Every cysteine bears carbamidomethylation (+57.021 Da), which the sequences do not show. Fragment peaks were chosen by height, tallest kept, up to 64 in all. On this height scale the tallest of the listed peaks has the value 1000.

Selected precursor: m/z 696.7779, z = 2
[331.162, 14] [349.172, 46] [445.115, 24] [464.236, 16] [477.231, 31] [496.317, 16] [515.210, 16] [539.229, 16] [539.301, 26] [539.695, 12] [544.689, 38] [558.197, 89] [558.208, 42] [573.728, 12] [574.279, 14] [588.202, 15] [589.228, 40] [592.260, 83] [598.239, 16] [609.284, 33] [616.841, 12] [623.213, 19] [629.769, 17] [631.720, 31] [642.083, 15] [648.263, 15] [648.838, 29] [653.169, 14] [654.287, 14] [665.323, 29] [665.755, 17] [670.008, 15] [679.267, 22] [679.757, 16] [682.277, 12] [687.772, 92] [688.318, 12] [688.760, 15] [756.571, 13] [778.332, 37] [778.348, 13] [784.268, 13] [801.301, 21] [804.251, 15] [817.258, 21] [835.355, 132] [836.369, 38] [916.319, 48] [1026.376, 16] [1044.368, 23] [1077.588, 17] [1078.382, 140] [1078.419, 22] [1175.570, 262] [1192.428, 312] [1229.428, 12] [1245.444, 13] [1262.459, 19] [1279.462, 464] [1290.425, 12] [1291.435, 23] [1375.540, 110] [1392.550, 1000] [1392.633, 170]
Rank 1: ISNY(ph)GWDQSDK
Posterior probability: 99%
Also possible: nothing close
Mods: phosphorylation on Y4
Theoretical neutral mass: 1391.5395 Da
Share of listed intensity explained: 68%
Cleavages seen: 8 of 10
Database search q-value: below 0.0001
Protein's organism: Homo sapiens
Peaks accounted for: y3-H2O+ (331.162), y3+ (349.172), int. SNY(ph) (445.115), y4+ (477.231), y8++ (539.695), b4+ (558.197), y9-NH3++ (588.202), y5+ (592.260), y10-NH3++ (631.720), precursor-H2O++ (687.772), y6+ (778.332), b6-NH3+ (784.268), b6+ (801.301), y7+ (835.355), b7+ (916.319), b8-H2O+ (1026.376), b8+ (1044.368), y8+ (1078.382), y9+ (1192.428), b10-NH3+ (1229.428), y10-NH3+ (1262.459), y10+ (1279.462), precursor+ (1392.550)

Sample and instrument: The sample originates from Homo sapiens. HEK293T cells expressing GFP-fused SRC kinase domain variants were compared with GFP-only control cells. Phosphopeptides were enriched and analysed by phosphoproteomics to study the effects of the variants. Experimental condition: strain: HEK293T; material: cell lysate; extract: TiO2 phosphopeptide enrichment. Digest: trypsin.